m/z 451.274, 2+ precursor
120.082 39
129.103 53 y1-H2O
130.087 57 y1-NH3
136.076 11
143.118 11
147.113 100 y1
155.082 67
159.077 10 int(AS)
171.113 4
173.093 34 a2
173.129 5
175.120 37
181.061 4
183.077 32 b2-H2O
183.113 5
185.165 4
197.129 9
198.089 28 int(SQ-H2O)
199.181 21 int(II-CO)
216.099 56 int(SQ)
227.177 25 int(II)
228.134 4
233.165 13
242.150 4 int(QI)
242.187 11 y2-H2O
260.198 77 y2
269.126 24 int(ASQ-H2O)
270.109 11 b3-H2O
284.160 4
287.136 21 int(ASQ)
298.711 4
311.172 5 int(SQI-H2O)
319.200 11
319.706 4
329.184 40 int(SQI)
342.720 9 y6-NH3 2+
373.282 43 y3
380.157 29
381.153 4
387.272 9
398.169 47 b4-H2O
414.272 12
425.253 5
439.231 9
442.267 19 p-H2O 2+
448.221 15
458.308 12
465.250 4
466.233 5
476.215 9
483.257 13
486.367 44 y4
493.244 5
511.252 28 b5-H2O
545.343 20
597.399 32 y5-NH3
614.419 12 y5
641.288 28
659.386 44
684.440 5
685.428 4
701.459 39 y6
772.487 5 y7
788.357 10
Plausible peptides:
#1 EASQIIIK: 99%
Modifications: none
Elemental formula: C40H72N10O13
Theoretical neutral mass: 900.5280 Da
Explained intensity: 65%
Observed mass: 900.533 Da

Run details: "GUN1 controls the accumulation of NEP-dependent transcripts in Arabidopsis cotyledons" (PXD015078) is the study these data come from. The analysed material came from Arabidopsis thaliana. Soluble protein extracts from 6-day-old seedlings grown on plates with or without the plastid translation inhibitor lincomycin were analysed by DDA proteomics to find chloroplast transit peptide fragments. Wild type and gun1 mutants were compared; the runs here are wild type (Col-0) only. The sample: strain: Col-0; genotype: wild type; material: seedlings (cotyledons); treatment: none (no lincomycin); time: 6 days after sowing; extract: soluble protein fraction. Proteolytic enzyme: trypsin. For these measurements the instrument was Q Exactive.